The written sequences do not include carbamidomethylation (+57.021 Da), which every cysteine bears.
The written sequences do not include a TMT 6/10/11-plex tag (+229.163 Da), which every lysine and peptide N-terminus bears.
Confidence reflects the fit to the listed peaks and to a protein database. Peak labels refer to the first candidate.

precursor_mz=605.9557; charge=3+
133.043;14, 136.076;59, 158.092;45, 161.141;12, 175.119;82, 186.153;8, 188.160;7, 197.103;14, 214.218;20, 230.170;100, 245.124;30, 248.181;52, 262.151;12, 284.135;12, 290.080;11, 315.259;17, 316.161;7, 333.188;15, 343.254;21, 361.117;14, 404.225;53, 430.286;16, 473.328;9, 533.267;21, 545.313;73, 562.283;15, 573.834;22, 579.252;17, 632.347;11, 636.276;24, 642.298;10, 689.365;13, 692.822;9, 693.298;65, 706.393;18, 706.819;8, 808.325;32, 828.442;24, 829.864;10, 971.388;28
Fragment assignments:
* 133.043 = imm. C(cam)
* 136.076 = imm. Y
* 158.092 = y1-NH3+
* 175.119 = y1+
* 230.170 = whole tag
* 245.124 = y2-NH3+
* 262.151 = y2+
* 290.080 = internal CE
* 315.259 = a1+
* 316.161 = y3-NH3+
* 333.188 = y3+
* 343.254 = b1+
* 361.117 = internal CEA
* 404.225 = y4+
* 430.286 = b2+
* 533.267 = y5+
* 545.313 = b3+
* 562.283 = b8++
* 632.347 = b4+
* 636.276 = y11++
* 642.298 = b9++
* 689.365 = b5+
* 693.298 = y6+
* 706.819 = b10++
* 808.325 = y7+
* 828.442 = b6-NH3+
* 971.388 = y8+
Interpretation: LSDSGRYDCEAASR (high)
Elemental formula: C70[13C]4H119N22[15N]O28S
Error: +1.8 ppm
Cleavages seen: 13 of 13
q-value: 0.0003
Organism: Mus musculus
Measured neutral mass: 1814.845 Da
Order not fixed by the main ion series: none

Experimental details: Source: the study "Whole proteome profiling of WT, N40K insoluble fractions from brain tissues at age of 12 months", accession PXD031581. This sample is of Mus musculus origin. Conditions of this sample: run type: fraction series; material: hippocampus; time: 12 months of age; extract: RIPA-insoluble fraction (8 M urea, 2% SDS); tmt mix: wild type and N40K transgenic; fraction: 29. The peptides come from proteins digested with trypsin. Fragment spectra were generated by HCD and measured on Q Exactive HF.